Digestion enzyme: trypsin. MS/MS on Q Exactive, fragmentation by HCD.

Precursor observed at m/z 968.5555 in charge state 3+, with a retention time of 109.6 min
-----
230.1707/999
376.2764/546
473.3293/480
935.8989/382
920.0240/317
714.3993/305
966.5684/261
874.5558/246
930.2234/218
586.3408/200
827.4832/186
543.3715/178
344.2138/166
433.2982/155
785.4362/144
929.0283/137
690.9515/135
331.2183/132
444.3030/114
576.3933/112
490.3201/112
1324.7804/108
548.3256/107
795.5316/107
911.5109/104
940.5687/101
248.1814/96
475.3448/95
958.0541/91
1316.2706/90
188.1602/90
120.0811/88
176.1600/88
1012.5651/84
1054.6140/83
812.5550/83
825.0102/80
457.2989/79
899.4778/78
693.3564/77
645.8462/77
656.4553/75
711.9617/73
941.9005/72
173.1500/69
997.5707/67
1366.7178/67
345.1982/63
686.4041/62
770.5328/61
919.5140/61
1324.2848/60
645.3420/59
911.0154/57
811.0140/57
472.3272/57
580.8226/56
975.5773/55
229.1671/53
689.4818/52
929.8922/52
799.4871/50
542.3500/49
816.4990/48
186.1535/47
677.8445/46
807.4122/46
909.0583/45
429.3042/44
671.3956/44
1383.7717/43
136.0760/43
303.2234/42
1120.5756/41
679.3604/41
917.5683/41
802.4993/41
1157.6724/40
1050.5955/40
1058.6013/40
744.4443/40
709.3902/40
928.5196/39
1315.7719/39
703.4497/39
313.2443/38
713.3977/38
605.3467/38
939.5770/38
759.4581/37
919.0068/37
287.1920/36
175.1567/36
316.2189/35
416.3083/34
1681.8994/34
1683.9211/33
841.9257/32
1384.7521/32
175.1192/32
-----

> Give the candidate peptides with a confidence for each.
#1 [+229.1629]-TIVIRPPFLRPEVS[+79.9663]DGQITVK[+229.1629], probability 99%

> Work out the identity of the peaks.
376.2764 y1
475.3448 y2
576.3933 y3
689.4818 y4
874.5558 y6
331.2183 b1
444.3030 b2
543.3715 b3
656.4553 b4
812.5550 b5
711.9617 b10(2+)
825.0102 b12(2+)
1058.6013 y8-H3PO4
1157.6724 y9-H3PO4
1383.7717 y11-H3PO4
997.5707 y16-H3PO4(2+)
795.5316 b5-NH3
703.4497 b10-NH3(2+)
816.4990 b12-NH3(2+)
909.0583 b14-H3PO4(2+)
966.5684 b15-H3PO4(2+)
303.2234 a1
416.3083 a2
935.8989 prec-H3PO4(3+)
120.0811 immonium F
230.1707 whole tag

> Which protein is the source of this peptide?
Palmitoyltransferase ZDHHC5 (Zdhhc5, Q8VDZ4), residues 261 to 281.

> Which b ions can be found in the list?
b1, b2, b3, b4, b5, b10 and b12.

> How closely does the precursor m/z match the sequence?
m/z (calc) = 968.5556; error = -0.2 ppm.

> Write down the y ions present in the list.
y1, y2, y3, y4 and y6.